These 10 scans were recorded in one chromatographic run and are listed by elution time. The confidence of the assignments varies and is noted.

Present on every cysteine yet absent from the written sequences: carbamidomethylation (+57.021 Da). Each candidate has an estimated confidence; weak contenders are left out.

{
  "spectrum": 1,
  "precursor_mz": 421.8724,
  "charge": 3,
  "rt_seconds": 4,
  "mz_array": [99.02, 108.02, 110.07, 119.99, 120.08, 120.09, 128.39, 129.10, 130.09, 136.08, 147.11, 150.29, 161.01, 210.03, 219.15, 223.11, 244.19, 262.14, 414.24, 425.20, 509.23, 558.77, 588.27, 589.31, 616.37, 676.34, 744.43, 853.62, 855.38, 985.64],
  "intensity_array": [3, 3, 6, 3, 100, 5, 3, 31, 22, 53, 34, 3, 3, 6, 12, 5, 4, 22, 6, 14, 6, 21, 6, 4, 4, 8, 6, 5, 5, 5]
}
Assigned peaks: 147.11: y1, 262.14: y2, 425.20: y3, 588.27: y4, 509.23: y8²⁺, 558.77: y9²⁺, 589.31: b5, 676.34: b6, 129.10: y1-H2O, 130.09: y1-NH3, 219.15: a2, 120.08: Imm-F, 136.08: Imm-Y
Candidates:
#1 FVRGESYYDK [almost certain]
Molecular formula: C58H82N14O18
Monoisotopic mass: 1262.5932 Da
Backbone bonds with an ion: 7 of 9

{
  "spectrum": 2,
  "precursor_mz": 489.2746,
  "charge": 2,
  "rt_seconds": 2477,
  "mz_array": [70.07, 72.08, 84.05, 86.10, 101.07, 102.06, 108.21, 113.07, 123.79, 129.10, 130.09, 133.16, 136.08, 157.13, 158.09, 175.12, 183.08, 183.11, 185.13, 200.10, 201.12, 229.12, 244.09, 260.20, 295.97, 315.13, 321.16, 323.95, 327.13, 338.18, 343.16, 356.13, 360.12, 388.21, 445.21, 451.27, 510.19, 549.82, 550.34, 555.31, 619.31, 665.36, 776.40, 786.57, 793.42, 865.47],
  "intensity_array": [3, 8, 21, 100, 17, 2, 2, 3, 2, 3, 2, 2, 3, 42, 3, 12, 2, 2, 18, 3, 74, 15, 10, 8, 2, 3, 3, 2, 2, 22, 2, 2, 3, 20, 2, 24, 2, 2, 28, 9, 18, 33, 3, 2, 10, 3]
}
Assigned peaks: 175.12: y1, 338.18: y2, 451.27: y3, 550.34: y4, 665.36: y5, 793.42: y6, 185.13: b2, 158.09: y1-NH3, 321.16: y2-NH3, 776.40: y6-NH3, 388.21: y6-H2O²⁺, 157.13: a2, 200.10: internal-AQ, 244.09: internal-QD, 315.13: internal-AQD, 343.16: internal-QDV, 72.08: Imm-V, 84.05: Imm-Q-NH3, 86.10: Imm-L/I, 101.07: Imm-Q, 136.08: Imm-Y
Candidates:
#1 LAQDVIYR [almost certain]
Molecular formula: C44H72N12O13
Monoisotopic mass: 976.5342 Da
Backbone bonds with an ion: 6 of 7

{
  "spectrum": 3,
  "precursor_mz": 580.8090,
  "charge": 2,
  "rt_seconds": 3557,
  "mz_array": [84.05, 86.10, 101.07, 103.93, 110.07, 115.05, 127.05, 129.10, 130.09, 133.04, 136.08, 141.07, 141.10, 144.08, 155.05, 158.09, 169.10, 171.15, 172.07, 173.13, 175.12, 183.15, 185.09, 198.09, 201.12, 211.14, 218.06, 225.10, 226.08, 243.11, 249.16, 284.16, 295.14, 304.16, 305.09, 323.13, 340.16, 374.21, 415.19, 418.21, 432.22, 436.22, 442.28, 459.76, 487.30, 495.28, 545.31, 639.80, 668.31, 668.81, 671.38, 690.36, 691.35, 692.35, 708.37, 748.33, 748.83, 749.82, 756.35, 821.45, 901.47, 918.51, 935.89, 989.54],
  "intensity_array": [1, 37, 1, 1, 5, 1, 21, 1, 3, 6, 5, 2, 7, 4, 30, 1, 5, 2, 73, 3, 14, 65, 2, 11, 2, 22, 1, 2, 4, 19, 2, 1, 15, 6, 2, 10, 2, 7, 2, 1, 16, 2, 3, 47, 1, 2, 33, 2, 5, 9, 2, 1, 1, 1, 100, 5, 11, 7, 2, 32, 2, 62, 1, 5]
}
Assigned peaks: 175.12: y1, 304.16: y2, 432.22: y3, 545.31: y4, 708.37: y5, 821.45: y6, 918.51: y7, 459.76: y7²⁺, 989.54: y8, 495.28: y8²⁺, 172.07: b2, 243.11: b3, 340.16: b4, 158.09: y1-NH3, 415.19: y3-NH3, 690.36: y5-H2O, 691.35: y5-NH3, 155.05: b2-NH3, 225.10: b3-H2O, 226.08: b3-NH3, 323.13: b4-NH3, 436.22: b5-NH3, 144.08: a2, 141.10: internal-AP-CO, 169.10: internal-AP, 183.15: internal-PI-CO, 211.14: internal-PI, 374.21: internal-PIY, 84.05: Imm-E-H2O, 86.10: Imm-L/I, 101.07: Imm-Q, 136.08: Imm-Y
Candidates:
#1 GNAPIYLQER [almost certain]
Molecular formula: C51H81N15O16
Monoisotopic mass: 1159.5986 Da
Backbone bonds with an ion: 8 of 9

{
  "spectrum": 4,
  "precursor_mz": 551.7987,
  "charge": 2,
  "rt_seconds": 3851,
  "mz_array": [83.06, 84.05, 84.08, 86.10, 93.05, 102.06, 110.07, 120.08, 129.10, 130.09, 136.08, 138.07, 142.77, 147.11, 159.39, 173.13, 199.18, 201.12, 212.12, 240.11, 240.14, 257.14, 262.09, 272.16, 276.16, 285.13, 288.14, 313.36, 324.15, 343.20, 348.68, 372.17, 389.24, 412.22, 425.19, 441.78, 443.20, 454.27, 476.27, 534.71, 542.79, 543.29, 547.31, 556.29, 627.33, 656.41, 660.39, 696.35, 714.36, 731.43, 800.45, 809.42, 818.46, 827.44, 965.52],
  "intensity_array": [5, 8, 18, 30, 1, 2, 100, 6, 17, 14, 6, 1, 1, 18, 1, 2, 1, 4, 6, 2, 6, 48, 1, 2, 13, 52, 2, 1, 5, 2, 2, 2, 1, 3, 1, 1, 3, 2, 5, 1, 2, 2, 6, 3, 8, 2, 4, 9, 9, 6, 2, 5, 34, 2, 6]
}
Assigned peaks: 147.11: y1, 731.43: y6, 818.46: y7, 285.13: b2, 372.17: b3, 129.10: y1-H2O, 130.09: y1-NH3, 800.45: y7-H2O, 257.14: a2, 542.79: prec-H2O²⁺, 543.29: prec-NH3²⁺, 173.13: internal-SL-CO, 201.12: internal-SL, 84.05: Imm-E-H2O, 84.08: Imm-K-NH3, 86.10: Imm-L/I, 102.06: Imm-E, 110.07: Imm-H, 120.08: Imm-F
Candidates:
#1 FHSLTLEQK [more likely than not]
#2 FHSLTLQEK [less likely]
Two adjacent residues could be the other way round.

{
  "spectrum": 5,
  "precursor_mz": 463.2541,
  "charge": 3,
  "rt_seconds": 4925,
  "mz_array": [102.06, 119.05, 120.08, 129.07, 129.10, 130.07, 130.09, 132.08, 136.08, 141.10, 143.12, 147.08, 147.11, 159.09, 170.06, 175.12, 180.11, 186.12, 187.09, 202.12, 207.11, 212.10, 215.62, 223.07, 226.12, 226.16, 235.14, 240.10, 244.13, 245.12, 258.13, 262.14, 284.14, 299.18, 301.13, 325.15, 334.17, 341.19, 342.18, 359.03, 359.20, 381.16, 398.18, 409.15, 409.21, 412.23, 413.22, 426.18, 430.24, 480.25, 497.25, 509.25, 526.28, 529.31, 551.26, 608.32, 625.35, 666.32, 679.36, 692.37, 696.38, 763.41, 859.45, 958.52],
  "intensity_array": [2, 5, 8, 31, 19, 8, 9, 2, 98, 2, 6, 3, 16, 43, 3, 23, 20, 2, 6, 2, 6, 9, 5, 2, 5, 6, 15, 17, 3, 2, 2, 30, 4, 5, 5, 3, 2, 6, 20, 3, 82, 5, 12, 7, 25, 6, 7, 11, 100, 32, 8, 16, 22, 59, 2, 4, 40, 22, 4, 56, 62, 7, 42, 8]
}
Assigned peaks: 175.12: y1, 359.20: y3, 180.11: y3²⁺, 430.24: y4, 215.62: y4²⁺, 529.31: y5, 692.37: y6, 763.41: y7, 226.16: b2, 412.23: b3, 526.28: b4, 625.35: b5, 696.38: b6, 859.45: b7, 958.52: b8, 245.12: y2-NH3, 341.19: y3-H2O, 342.18: y3-NH3, 413.22: y4-NH3, 207.11: y4-NH3²⁺, 509.25: b4-NH3, 608.32: b5-NH3, 679.36: b6-NH3, 284.14: internal-PW, 301.13: internal-WN, 334.17: internal-VAY, 398.18: internal-PWN, 497.25: internal-PWNV, 136.08: Imm-Y, 159.09: Imm-W
Candidates:
#1 KPWNVAYVAPSR [almost certain]
Molecular formula: C65H98N18O16
Monoisotopic mass: 1386.7408 Da
Backbone bonds with an ion: 9 of 11

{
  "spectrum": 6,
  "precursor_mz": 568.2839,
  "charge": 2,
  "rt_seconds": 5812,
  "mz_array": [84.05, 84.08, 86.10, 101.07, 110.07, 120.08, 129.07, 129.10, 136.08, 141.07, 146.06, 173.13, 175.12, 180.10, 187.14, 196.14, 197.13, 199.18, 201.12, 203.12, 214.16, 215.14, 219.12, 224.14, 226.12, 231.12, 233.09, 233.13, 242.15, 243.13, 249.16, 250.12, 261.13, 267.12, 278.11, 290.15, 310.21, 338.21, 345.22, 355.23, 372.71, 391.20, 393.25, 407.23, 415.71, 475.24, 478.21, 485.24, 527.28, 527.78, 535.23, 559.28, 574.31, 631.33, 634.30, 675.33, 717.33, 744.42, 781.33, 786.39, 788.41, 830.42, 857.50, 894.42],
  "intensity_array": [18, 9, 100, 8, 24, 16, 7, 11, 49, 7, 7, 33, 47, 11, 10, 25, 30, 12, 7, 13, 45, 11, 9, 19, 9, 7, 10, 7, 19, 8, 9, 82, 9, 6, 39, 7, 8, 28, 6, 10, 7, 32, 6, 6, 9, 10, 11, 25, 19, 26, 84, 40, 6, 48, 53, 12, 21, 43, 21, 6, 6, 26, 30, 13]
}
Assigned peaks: 175.12: y1, 290.15: y2, 478.21: y4, 535.23: y5, 634.30: y6, 781.33: y7, 894.42: y8, 242.15: b2, 355.23: b3, 717.33: y7-CH4SO, 830.42: y8-CH4SO, 224.14: b2-H2O, 338.21: b3-NH3, 485.24: b4-NH3, 101.07: a1, 214.16: a2, 559.28: prec-H2O²⁺, 84.05: Imm-Q-NH3, 86.10: Imm-L/I
Candidates:
#1 QLLM(+15.99)VGGMDR [almost certain]
Molecular formula: C46H82N14O15S2
Monoisotopic mass: 1134.5526 Da
Backbone bonds with an ion: 7 of 9
Probable second peptide in the scan: NYLLGVHYR [z=2] - 278.11: b2, 391.20: b3, 475.24: y3, 574.31: y4, 631.33: y5, 744.42: y6, 857.50: y7

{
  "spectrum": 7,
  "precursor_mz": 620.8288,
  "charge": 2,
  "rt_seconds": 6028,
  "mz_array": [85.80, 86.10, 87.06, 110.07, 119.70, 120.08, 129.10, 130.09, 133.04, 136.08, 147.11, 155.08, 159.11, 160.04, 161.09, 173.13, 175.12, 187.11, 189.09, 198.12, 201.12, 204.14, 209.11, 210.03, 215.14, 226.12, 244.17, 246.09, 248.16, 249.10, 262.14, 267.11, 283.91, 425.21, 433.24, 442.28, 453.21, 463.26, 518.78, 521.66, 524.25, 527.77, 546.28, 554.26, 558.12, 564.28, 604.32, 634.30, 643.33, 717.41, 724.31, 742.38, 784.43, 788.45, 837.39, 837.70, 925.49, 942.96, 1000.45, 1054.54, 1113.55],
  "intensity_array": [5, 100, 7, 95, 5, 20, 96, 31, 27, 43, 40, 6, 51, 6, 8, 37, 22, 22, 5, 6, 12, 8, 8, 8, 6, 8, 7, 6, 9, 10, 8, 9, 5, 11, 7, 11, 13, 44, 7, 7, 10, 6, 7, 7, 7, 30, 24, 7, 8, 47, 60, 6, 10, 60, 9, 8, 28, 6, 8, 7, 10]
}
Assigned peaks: 175.12: y1, 604.32: y5, 717.41: y6, 788.45: y7, 925.49: y8, 463.26: y8²⁺, 1054.54: y9, 527.77: y9²⁺, 187.11: b2, 453.21: b4, 524.25: b5, 518.78: y9-H2O²⁺, 159.11: a2, 209.11: internal-HA, 246.09: internal-NM, 249.10: internal-EH-H2O, 267.11: internal-EH, 86.10: Imm-L/I, 87.06: Imm-N, 110.07: Imm-H
Candidates:
#1 SVEHALNMLAR [almost certain]
Molecular formula: C52H89N17O16S
Monoisotopic mass: 1239.6394 Da
Backbone bonds with an ion: 6 of 10

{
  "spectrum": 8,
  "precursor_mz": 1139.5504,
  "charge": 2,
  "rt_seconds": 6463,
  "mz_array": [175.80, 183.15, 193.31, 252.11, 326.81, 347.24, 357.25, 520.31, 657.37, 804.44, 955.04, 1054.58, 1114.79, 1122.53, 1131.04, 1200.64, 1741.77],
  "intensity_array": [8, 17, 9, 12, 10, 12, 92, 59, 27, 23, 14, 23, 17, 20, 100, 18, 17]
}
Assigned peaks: 357.25: y3, 520.31: y4, 657.37: y5, 804.44: y6, 1054.58: y8, 1741.77: b15-NH3, 1131.04: prec-NH3²⁺, 252.11: internal-HN
Candidates:
#1 QQHNNTGESVELHFHYPIK [highly likely]
Molecular formula: C101H148N30O31
Monoisotopic mass: 2277.0927 Da
Backbone bonds with an ion: 5 of 18

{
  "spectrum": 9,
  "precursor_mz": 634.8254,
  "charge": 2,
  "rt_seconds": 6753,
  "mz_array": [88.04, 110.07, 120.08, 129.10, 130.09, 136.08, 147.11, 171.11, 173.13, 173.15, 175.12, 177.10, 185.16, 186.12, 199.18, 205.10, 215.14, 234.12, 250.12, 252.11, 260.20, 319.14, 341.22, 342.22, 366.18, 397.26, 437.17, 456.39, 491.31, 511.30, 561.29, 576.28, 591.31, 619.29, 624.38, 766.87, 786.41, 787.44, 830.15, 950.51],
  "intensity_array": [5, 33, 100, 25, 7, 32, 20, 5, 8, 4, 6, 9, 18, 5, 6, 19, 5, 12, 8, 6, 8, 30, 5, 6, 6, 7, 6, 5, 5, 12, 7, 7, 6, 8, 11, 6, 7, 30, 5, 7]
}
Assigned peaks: 147.11: y1, 260.20: y2, 397.26: y3, 511.30: y4, 624.38: y5, 787.44: y6, 950.51: y7, 561.29: y9²⁺, 205.10: b2, 319.14: b3, 129.10: y1-H2O, 130.09: y1-NH3, 177.10: a2, 252.11: internal-NH, 110.07: Imm-H, 120.08: Imm-F, 136.08: Imm-Y
Candidates:
#1 FGNYYLNHLK [almost certain]
Molecular formula: C61H85N15O15
Monoisotopic mass: 1267.6350 Da
Backbone bonds with an ion: 9 of 9

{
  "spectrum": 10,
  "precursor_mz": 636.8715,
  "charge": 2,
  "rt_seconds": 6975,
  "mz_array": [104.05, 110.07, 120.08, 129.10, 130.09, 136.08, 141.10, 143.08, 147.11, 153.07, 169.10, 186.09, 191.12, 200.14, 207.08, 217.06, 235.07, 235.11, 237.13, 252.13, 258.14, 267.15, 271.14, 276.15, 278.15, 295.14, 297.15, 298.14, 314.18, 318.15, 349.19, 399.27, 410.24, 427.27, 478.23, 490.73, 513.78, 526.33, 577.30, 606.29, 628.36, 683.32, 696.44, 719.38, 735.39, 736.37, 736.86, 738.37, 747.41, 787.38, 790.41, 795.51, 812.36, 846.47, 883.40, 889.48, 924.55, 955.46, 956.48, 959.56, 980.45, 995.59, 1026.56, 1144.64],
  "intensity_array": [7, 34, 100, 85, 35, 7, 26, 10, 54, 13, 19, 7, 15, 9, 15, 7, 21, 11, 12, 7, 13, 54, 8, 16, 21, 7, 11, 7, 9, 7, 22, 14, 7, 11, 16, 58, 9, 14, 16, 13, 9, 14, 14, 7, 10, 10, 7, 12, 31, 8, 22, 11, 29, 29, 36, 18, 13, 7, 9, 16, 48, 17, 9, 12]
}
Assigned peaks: 147.11: y1, 278.15: y2, 349.19: y3, 478.23: y4, 577.30: y5, 747.41: y7, 846.47: y8, 959.56: y9, 1144.64: y11, 314.18: b3, 427.27: b4, 526.33: b5, 696.44: b7, 795.51: b8, 924.55: b9, 995.59: b10, 129.10: y1-H2O, 130.09: y1-NH3, 169.10: b2-NH3, 297.15: b3-NH3, 410.24: b4-NH3, 399.27: a4, 628.36: prec-NH3²⁺, 104.05: Imm-M
Candidates:
#1 KGQIVGIVEAMK [almost certain]
Molecular formula: C56H101N15O16S
Monoisotopic mass: 1271.7271 Da
Backbone bonds with an ion: 9 of 11
Probable second peptide in the scan: M(+15.99)STTACDVHVAICGIEK [z=3] - 235.07: b2, 276.15: y2, 606.29: y5, 719.38: y6, 790.41: y7, 889.48: y8

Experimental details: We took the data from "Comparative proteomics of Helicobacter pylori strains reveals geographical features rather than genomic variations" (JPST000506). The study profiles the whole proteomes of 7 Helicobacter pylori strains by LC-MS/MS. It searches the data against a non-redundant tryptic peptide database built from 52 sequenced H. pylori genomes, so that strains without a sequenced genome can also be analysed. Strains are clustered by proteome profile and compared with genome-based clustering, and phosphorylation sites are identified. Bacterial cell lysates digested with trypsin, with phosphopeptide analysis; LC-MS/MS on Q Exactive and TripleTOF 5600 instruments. Recorded for this sample: organism: Helicobacter pylori. Cleaved with trypsin.